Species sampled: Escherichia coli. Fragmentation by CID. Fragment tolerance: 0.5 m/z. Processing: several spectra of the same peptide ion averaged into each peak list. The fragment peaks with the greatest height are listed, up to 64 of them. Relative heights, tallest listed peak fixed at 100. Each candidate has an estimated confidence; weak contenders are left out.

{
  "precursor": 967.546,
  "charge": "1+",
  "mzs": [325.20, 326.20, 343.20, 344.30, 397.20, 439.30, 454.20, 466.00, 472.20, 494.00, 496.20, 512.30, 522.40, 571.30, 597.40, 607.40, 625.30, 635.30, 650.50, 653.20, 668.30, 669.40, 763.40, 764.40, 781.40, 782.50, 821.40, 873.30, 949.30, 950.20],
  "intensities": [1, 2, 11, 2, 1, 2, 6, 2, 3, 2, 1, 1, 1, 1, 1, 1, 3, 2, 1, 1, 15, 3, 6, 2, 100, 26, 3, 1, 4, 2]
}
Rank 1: ADLPVEPVK
Est. probability: 99%
PTMs: none; Matched intensity: 79%; Bond coverage: 5 of 8; Taxon: Escherichia coli
Interpreted peaks:
* 343.20 = y3
* 472.20 = y4
* 625.30 = b6
* 668.30 = y6
* 669.40 = y6 isotope
* 781.40 = y7
* 782.50 = y7 isotope
* 821.40 = b8